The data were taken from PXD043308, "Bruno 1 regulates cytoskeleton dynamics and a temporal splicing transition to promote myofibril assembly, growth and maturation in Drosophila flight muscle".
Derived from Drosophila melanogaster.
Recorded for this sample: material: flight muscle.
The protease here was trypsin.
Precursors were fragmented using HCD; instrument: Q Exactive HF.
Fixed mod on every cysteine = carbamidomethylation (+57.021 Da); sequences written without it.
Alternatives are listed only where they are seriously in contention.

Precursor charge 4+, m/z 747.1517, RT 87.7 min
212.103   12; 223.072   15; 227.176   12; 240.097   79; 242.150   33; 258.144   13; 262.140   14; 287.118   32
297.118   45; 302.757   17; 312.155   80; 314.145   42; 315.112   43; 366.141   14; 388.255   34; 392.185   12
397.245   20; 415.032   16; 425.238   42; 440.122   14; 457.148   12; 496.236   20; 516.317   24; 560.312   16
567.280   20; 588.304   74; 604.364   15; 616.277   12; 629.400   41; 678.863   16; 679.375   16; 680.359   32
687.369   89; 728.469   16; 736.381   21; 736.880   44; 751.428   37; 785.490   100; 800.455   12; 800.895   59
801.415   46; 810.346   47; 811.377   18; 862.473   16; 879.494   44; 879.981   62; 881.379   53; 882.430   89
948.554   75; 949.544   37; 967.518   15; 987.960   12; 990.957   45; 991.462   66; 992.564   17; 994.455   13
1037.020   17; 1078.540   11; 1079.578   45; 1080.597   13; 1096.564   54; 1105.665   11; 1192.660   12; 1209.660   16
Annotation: 388.255: y3 +LQK | 516.317: y4 +Q | 629.400: y5 +L | 728.469: y6 +V | 785.490: y7 +G | 948.554: y8 +Y | 1079.578: y9 +M | 1192.660: y10 +L | 879.981: y16 2+ | 1037.020: y19 2+ +PGC | 227.176: b2 +II | 258.144: y2-NH3 | 312.155: internal-PVD | 315.112: internal-PGC | 392.185: internal-DIY | 425.238: internal-IPVD | 567.280: internal-PPTAEA | 588.304: internal-PVDIY | 687.369: internal-PVDIYV
Candidate: IIPVDIYVPGCPPTAEALMYGVLQLQK (confidence 90%)
Modified residues: only the fixed ones
Elemental formula: C138H221N31O38S2
Calculated monoisotopic mass: 2984.5755 Da
Bond coverage: 11 of 26
Protein: Probable NADH dehydrogenase [ubiquinone] iron-sulfur protein 7, mitochondrial (ND-20, Q9VXK7)
Residues: 181-207
Species: Drosophila melanogaster
Residues the ladder does not order: P3-V8, P9-C11, P12-A17, L25-K27